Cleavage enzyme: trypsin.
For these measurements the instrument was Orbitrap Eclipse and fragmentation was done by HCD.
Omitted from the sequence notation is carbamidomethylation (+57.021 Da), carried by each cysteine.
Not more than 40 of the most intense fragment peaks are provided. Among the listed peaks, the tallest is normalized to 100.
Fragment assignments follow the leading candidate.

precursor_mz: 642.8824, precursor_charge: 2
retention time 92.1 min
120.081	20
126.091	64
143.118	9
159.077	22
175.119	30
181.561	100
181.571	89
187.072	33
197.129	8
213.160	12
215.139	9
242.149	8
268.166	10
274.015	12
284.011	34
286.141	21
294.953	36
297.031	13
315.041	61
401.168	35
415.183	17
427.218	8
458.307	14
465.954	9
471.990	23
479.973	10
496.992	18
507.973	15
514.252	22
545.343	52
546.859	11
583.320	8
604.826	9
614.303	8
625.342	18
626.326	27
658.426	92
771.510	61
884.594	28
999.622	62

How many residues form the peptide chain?
Residues: 11.

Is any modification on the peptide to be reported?
Yes, as follows: acetylation on K9.

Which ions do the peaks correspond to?
175.119 y(1), 458.307 y(3), 545.343 y(4), 658.426 y(5), 771.510 y(6), 884.594 y(7), 999.622 y(8), 187.072 b(2), 286.141 b(3), 401.168 b(4), 514.252 b(5), 159.077 a(2), 126.091 imm. K(ac)-17, 143.118 imm. K(ac)

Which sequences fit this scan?
DAVDLLISK(ac)LR
Estimated probability: 0.99

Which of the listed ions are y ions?
y1, y3, y4, y5, y6, y7 and y8.

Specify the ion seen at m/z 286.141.
You are looking at b(3) at m/z 286.141, which corresponds to the first 3 residues (DAV), charge 1+.